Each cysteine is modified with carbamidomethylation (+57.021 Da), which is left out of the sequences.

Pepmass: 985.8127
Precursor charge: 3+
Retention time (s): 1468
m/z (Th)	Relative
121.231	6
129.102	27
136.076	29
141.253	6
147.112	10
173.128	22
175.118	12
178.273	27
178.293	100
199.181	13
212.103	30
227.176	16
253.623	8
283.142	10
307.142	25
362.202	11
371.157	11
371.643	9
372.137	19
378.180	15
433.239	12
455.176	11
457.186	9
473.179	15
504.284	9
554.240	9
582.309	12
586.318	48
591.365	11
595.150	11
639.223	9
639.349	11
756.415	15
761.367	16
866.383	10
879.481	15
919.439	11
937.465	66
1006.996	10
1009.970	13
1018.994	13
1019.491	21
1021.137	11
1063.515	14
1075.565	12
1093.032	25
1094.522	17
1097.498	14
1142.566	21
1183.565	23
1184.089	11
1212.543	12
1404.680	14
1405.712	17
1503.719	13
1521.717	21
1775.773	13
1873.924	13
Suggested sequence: SIPNCTVFYPSDAVSTEHAVYLAANTK (prob. 90%)
Modifications: only the fixed ones | Chemical formula: C131H199N33O43S | Calculated mass: 2954.4120 Da | Mass error: +1.4 ppm | Matched intensity: 32% | Bond coverage: 7 of 26 | From protein: Transketolase-like protein 2 (Tktl2, Q9D4D4) | Protein positions: 444-470 | Order not fixed by the main ion series: S1-F8, P10-A19, V20-L22, N25-T26
What each peak is: y1 (147.112); y3 (362.202); y4 (433.239); y5 (504.284); y8 (879.481); y18 (1873.924); y18++ (937.465); y19++ (1018.994); b8 (919.439); y1-H2O (129.102); y22-H2O++ (1183.565); y22-NH3++ (1184.089); b5-H2O (554.240); a2 (173.128); PSDA internal (371.157); PNCT internal (473.179); imm(Y) (136.076); y19++ iso1 (1019.491)

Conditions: The sample analysed here came from Mus musculus. The study asks how the NMD endonuclease SMG6 acts in male germ cells and whether it links to the chromatoid body and the piRNA pathway. Testis lysates from adult mice were immunoprecipitated with anti-SMG6, anti-SMG7 or rabbit IgG control, and the bound proteins were identified by mass spectrometry. Recorded for this sample: material: chromatoid body from testis; genotype: Smg6 germ-cell conditional knockout (Ngn3-Cre); extract: DDX4 immunoprecipitation (chromatoid body isolation). Cleaved with trypsin. The mass spectrometer used was LTQ Orbitrap Elite, with HCD as the fragmentation method.